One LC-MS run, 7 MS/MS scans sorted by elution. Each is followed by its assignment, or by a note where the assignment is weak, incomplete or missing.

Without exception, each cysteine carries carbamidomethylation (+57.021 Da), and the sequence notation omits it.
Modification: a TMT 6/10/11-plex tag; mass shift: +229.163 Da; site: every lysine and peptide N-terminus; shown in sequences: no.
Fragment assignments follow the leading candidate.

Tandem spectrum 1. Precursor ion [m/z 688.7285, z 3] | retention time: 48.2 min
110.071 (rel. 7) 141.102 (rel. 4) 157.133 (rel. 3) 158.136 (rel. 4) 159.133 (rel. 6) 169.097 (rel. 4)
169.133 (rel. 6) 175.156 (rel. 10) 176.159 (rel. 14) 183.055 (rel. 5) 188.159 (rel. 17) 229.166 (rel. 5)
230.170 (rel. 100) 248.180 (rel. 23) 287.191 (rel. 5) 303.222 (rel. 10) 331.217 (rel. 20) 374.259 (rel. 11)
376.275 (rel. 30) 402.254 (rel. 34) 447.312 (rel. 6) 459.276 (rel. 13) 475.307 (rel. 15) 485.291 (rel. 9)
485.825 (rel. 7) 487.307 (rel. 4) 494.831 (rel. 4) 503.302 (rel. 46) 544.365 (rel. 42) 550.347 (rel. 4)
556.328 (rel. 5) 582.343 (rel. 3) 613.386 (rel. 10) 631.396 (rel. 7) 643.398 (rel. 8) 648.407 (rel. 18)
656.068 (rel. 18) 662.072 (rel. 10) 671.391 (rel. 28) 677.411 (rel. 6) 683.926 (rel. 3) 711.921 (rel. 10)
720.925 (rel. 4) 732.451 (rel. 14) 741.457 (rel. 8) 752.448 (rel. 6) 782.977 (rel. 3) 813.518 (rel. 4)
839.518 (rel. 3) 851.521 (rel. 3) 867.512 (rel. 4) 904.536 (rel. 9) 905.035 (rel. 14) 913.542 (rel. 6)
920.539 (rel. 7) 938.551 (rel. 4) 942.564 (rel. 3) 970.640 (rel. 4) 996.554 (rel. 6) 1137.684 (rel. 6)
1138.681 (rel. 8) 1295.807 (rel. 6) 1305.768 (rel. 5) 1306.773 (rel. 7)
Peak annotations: int. PA-CO 141.102 | int. PA 169.097 | whole tag 230.170 | a1 303.222 | b1 331.217 | a2 374.259 | y1 376.275 | b2 402.254 | y2 447.312 | a3 475.307 | b3-H2O 485.291 | y5-H3PO4^2+ 485.825 | int. EK 487.307 | b3 503.302 | y3 544.365 | y6-H3PO4^2+ 550.347 | b4-H2O 582.343 | y4-H3PO4 613.386 | a5 643.398 | y8-H3PO4^2+ 648.407 | prec-H3PO4^3+ 656.068 | b5 671.391 | b9^2+ 677.411 | y9-H3PO4^2+ 683.926 | b10-H3PO4^2+ 711.921 | y10-H3PO4^2+ 732.451 | y11-H3PO4^2+ 782.977 | a7 839.518 | int. PAPVEK 851.521 | b7 867.512 | y5-H3PO4 970.640 | b8 996.554 | y8-H3PO4 1295.807
Candidates:
#1 TATPAPVEKS[Phospho]PAK | 99%

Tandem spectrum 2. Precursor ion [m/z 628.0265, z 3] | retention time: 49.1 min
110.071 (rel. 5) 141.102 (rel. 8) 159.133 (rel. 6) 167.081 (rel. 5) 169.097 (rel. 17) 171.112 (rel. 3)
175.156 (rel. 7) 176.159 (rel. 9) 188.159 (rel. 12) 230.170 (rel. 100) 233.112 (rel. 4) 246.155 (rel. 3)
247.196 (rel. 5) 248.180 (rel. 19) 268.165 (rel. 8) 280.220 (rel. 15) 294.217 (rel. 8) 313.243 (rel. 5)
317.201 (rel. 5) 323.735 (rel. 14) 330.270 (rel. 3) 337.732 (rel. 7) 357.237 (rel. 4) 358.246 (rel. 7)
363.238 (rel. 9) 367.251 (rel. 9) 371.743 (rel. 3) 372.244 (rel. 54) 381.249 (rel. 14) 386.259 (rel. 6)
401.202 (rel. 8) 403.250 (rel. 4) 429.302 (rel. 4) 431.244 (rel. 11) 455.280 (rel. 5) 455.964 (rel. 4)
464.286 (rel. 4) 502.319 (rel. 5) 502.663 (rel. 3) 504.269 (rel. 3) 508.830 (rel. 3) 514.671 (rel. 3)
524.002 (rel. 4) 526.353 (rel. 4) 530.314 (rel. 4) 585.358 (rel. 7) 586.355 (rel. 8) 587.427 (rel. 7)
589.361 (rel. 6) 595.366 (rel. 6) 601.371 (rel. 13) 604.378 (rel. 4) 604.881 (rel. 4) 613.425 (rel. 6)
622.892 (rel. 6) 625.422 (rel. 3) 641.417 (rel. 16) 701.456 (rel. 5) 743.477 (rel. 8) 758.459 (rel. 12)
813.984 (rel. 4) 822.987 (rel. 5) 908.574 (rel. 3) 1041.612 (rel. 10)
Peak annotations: whole tag 230.170 | y2 233.112 | int. PAV 268.165 | b1^2+ 294.217 | b2^2+ 337.732 | b3-H3PO4^2+ 372.244 | y4 401.202 | b5-H3PO4^2+ 464.286 | b5-H2O^2+ 504.269 | int. KPA 526.353 | b1 587.427 | prec-H3PO4^3+ 595.366 | int. VKPA 625.422 | int. PSVK 641.417 | b3-H3PO4 743.477 | y5 758.459 | y8 1041.612
Candidates:
#1 KSS[Phospho]PSVKPAVD | 98%

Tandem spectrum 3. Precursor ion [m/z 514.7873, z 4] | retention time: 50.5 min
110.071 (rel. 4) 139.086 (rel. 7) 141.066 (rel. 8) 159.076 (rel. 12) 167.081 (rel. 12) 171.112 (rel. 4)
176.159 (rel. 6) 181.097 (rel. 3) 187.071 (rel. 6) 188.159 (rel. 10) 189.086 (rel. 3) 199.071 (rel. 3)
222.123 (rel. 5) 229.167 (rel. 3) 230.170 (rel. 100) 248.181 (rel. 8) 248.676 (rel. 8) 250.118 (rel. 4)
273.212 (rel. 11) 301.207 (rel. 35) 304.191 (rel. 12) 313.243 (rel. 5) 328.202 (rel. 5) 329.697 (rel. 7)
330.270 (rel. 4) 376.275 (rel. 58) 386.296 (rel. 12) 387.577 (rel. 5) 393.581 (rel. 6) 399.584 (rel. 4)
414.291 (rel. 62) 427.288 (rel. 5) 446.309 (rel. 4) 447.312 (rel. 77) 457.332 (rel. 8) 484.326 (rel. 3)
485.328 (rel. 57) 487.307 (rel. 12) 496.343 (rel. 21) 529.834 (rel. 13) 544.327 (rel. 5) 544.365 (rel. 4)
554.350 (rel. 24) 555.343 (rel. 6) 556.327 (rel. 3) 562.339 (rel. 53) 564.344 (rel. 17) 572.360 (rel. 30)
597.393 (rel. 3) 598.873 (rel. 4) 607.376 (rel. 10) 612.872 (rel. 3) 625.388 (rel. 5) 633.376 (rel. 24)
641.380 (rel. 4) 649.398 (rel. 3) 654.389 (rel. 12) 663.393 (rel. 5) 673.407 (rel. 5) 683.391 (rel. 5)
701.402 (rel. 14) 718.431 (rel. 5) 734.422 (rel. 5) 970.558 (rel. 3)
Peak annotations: int. AS-H2O 141.066 | int. AS 159.076 | int. AD 187.071 | whole tag 230.170 | a1 273.212 | b1 301.207 | y1 376.275 | a2 386.296 | b2 414.291 | y2 447.312 | a3 457.332 | b3 485.328 | int. EK 487.307 | b6^2+ 529.834 | y3-H2O 544.327 | a4 544.365 | b4-H2O 554.350 | y3 562.339 | b7-H3PO4^2+ 564.344 | b4 572.360 | b8-H3PO4^2+ 612.872 | y4 633.376 | b9-H3PO4^2+ 663.393 | a5 673.407 | b5-H2O 683.391 | b5 701.402 | y5 734.422
Candidates:
#1 ALASEKS[Phospho]PTADAK | 99%

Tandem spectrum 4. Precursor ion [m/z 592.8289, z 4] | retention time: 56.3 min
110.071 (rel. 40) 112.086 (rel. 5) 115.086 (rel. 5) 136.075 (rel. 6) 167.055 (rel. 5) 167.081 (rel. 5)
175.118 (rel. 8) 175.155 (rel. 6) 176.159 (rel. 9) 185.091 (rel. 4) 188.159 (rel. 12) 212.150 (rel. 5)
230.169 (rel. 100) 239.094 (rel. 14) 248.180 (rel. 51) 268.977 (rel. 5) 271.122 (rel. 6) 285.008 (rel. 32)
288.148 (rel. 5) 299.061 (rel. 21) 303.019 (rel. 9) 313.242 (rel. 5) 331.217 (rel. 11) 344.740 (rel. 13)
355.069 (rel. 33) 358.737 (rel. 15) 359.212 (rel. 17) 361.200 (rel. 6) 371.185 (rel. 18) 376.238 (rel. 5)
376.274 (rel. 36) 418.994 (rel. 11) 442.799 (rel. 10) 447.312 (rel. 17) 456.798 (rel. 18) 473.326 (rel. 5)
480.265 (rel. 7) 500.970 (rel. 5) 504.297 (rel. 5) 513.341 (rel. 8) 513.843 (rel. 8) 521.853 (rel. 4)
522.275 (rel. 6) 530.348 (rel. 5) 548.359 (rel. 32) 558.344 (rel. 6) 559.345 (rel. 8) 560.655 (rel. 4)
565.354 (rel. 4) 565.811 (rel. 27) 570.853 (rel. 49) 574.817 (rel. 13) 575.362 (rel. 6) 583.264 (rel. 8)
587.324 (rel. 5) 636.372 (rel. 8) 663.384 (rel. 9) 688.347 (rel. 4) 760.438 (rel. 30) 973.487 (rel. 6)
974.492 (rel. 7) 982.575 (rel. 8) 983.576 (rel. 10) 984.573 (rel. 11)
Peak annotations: imm R-NH3 112.086 | whole tag 230.169 | a1 331.217 | b2^2+ 358.737 | b1 359.212 | y1 376.274 | y2 447.312 | b4^2+ 456.798 | b5^2+ 513.341 | b5^2+ M+1 513.843 | y3-H2O 530.348 | y3 548.359 | y8-H3PO4^2+ 565.811 | b6^2+ 570.853 | b7^2+ 636.372 | y4 663.384 | y5 760.438
Candidates:
#1 EKPVLN[Deamidated]MRT[Phospho]PDTAK | 90%

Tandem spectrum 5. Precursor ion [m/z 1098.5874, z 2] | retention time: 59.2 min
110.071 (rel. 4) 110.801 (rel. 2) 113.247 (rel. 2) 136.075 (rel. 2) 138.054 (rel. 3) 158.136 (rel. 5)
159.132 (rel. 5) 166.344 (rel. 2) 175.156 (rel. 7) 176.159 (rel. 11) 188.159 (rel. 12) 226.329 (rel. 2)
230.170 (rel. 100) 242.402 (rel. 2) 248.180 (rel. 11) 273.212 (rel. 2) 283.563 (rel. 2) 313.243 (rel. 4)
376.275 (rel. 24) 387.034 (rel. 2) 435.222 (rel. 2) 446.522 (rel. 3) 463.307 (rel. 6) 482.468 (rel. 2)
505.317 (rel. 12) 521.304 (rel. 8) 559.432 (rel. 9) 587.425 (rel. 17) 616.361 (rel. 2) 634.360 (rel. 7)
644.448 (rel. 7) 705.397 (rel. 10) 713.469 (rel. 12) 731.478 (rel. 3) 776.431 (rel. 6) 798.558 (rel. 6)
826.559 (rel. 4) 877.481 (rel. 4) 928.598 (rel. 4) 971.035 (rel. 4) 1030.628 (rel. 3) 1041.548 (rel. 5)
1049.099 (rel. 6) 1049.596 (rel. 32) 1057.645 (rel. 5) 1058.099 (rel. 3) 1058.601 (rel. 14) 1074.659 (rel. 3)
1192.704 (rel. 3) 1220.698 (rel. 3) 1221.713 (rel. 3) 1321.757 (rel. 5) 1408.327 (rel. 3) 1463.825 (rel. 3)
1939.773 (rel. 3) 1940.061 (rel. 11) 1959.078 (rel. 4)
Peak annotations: imm Y 136.075 | whole tag 230.170 | y1 376.275 | y2 505.317 | a1 559.432 | b1 587.425 | y3 634.360 | b2 644.448 | y4 705.397 | b3-H2O 713.469 | b3 731.478 | y5 776.431 | b4-H2O 826.559 | y6 877.481 | b6 1074.659
Candidates:
#1 KGSITEY[Phospho]TAAEEK at M+2 | 85%
#2 KGSIT[Phospho]EYTAAEEK at M+2 | 10%
The doubt is over which residue is modified.

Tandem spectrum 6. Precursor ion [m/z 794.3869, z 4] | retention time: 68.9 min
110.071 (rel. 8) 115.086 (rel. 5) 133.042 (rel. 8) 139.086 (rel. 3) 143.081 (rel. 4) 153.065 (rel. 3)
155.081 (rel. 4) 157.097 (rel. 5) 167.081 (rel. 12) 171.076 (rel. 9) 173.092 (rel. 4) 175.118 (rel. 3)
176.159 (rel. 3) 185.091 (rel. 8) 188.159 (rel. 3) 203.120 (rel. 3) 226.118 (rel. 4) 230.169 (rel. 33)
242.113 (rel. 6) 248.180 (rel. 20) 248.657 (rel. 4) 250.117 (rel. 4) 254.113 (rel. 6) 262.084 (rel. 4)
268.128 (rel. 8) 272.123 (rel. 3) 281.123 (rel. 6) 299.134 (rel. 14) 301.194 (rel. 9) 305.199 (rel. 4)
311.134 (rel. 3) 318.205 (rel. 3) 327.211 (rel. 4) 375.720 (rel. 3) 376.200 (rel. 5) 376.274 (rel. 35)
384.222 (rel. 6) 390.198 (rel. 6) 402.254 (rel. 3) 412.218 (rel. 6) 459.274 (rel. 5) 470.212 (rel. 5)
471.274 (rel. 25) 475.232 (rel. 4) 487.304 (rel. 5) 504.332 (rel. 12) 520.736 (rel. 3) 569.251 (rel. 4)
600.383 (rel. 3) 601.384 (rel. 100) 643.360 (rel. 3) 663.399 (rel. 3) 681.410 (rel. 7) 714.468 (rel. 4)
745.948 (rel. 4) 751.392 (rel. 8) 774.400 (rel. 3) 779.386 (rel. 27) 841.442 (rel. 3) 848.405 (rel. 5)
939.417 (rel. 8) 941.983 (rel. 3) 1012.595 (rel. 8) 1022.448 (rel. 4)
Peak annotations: imm C(cam) 133.042 | int. TA-H2O 155.081 | int. SP-CO 157.097 | int. SP-H2O 167.081 | int. TA 173.092 | int. SP 185.091 | int. PQ 226.118 | whole tag 230.169 | int. SSP-H2O 254.113 | int. CT 262.084 | int. SSP 272.123 | int. PSN-H2O 281.123 | int. PSN 299.134 | y3^2+ 301.194 | y1 376.274 | b2 402.254 | int. PSNI 412.218 | b3-H3PO4 471.274 | y2-NH3 487.304 | y2 504.332 | b3 569.251 | y3 601.384 | b5-H3PO4 681.410 | y4 714.468 | a5 751.392 | b5 779.386 | b6-H3PO4 841.442 | b6 939.417 | y7 1012.595 | b7-H2O 1022.448
Candidates:
#1 ATS[Phospho]PLCTSTASMVSSSPSTPSNIPQK | 90%

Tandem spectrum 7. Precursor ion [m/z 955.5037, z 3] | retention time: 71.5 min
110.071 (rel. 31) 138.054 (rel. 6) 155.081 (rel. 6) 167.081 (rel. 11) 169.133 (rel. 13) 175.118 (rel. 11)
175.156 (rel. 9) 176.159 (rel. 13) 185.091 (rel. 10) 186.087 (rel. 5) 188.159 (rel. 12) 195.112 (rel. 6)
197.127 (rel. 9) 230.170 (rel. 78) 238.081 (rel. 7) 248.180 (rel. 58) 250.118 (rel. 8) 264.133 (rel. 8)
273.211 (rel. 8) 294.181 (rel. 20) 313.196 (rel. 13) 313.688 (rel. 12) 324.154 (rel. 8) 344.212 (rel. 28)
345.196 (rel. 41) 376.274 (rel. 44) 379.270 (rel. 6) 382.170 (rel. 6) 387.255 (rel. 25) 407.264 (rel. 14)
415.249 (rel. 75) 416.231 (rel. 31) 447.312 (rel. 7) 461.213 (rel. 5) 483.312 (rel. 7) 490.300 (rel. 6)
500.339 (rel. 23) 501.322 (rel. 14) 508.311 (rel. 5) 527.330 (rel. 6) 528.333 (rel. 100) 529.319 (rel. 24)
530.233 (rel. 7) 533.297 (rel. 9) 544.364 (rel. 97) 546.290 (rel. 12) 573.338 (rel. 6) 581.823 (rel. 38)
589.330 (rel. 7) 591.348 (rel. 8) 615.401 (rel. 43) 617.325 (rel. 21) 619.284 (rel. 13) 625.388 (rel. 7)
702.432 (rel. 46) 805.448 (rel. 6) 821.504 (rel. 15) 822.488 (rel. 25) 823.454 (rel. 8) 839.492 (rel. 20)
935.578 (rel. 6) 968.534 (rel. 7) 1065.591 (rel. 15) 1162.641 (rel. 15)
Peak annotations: imm H 110.071 | int. SP-H2O 167.081 | int. PV-CO 169.133 | int. SP 185.091 | int. GQ 186.087 | int. PP 195.112 | int. PV 197.127 | whole tag 230.170 | int. PPV 294.181 | int. PPE 324.154 | b1 344.212 | y1 376.274 | a2 387.255 | int. LPPV 407.264 | b2 415.249 | y2 447.312 | int. PPEH 461.213 | a3 500.339 | b3 528.333 | y8^2+ 533.297 | y3 544.364 | y9^2+ 581.823 | y4 615.401 | int. PPEHSA 619.284 | b4 625.388 | y5 702.432 | b6 821.504 | y6 839.492 | y7 968.534 | y8 1065.591 | y9 1162.641
Candidates:
#1 NALPPVLT[Phospho]TVN[Deamidated]GQSPPEHSAPAK | 50%
#2 NALPPVLT[Phospho]TVNGQSPPEHSAPAK at M+1 | 15%
#3 NALPPVLTTVNGQS[Phospho]PPEHSAPAK at M+1 | 10%
#4 NALPPVLTT[Phospho]VNGQSPPEHSAPAK at M+1 | 5%

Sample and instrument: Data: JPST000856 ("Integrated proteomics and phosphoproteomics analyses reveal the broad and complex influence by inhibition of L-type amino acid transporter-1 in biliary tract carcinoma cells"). In terms of species, the sample is from Homo sapiens. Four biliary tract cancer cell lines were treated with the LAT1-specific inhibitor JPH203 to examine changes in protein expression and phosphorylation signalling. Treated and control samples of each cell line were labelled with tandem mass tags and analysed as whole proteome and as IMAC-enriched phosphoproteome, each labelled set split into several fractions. Experimental condition: strain: KKU-213; material: biliary tract cancer cells; extract: IMAC phosphopeptide enrichment. Enzymatic digestion was performed using trypsin. The instrument was Q Exactive.